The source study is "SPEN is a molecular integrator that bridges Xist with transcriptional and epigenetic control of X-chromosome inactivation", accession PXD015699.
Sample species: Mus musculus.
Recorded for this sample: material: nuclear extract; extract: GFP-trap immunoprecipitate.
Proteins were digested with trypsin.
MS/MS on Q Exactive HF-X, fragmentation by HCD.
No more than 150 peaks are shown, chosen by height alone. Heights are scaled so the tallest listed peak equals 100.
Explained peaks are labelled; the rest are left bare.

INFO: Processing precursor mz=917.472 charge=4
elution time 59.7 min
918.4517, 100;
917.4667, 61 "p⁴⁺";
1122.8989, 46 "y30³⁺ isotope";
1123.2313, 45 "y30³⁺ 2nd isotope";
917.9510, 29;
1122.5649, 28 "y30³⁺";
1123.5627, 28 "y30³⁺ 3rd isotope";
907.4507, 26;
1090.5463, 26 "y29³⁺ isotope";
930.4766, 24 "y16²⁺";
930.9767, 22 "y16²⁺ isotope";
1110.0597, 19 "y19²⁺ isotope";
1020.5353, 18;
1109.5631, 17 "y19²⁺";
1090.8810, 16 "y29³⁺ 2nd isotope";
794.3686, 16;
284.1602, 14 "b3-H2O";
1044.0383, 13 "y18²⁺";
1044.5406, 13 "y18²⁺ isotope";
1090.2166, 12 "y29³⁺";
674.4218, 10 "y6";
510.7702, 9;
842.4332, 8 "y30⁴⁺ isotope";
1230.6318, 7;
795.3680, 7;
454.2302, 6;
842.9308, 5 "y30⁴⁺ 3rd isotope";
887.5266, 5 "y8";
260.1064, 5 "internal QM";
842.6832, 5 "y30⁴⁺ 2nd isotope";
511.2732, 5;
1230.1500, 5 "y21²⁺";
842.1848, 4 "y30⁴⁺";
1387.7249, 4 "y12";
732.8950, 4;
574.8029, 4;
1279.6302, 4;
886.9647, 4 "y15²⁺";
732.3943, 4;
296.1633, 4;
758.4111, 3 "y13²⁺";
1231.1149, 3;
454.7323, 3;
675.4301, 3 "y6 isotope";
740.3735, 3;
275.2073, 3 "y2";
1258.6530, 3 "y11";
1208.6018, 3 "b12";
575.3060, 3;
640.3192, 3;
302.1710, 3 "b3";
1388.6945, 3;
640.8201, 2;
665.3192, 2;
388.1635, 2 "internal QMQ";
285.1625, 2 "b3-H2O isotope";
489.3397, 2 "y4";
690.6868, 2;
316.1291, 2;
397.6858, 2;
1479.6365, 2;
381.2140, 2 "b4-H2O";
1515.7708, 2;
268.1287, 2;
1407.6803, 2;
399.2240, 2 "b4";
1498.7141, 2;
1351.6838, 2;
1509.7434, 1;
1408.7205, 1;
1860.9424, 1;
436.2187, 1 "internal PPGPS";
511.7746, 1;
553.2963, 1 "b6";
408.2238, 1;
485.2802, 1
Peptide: TSLPPGPSTQELLQMQVSQEKEQNENVGQTLKK
Assignment confidence: high, 90%
Bond coverage: 15 of 32; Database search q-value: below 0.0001; Protein match: HAUS augmin-like complex subunit 5 (Haus5, Q9D786); Taxon: Mus musculus; Neutral mass: 3665.859 Da; Residues the ladder does not order: T1-L3, P5-G6, P7-L12, L13-Q14, Q16-V17, Q19-E20, Q23-E25, N26-V27, G28-Q29, T30-L31